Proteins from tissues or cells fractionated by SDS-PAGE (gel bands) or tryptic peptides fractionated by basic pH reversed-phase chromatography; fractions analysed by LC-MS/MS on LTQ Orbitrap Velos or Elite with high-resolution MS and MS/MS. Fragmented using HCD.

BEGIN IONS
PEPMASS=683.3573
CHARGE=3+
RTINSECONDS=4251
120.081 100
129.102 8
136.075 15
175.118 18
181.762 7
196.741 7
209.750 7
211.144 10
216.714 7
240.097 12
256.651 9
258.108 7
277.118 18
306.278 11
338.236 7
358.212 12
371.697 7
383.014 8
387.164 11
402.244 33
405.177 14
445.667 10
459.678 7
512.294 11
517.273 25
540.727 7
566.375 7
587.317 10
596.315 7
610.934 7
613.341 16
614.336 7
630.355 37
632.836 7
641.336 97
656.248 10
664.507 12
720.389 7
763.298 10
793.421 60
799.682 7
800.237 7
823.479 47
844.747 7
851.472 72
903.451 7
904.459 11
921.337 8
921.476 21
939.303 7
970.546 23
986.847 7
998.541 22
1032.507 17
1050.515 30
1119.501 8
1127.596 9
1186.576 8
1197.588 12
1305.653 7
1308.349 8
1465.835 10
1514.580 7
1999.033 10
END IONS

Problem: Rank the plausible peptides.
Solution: RQNLEPLFEQYIN(+0.98)NLR (98%)

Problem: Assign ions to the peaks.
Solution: 120.08 [F immonium]; 136.08 [Y immonium]; 175.12 [y1]; 211.14 [int(PL)]; 240.10 [int(EQ-H2O)]; 256.65 [b4++]; 258.11 [int(EQ)]; 277.12 [int(FE)]; 358.21 [int(PLF)]; 387.16 [int(FEQ-H2O)]; 402.24 [y3]; 405.18 [int(FEQ)]; 512.29 [b4]; 517.27 [y4]; 613.34 [a5]; 630.36 [y5]; 641.34 [b5]; 793.42 [y6]; 823.48 [a7]; 851.47 [b7]; 904.46 [y7-NH3]; 921.48 [y7]; 970.55 [a8]; 998.54 [b8]; 1032.51 [y8-H2O]; 1050.52 [y8]; 1197.59 [y9]

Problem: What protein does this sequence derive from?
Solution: Keratin, type II cytoskeletal 5 (KRT5, P13647), residues 212 to 227; it is shared, with other genes numbering 3.

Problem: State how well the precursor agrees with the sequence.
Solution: Theoretical m/z = 683.3568, thus error = +0.7 ppm.

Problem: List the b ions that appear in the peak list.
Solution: b4, b5, b7 and b8.

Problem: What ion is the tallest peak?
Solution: m/z 120.081 corresponds to F immonium, i.e. the immonium ion of phenylalanine.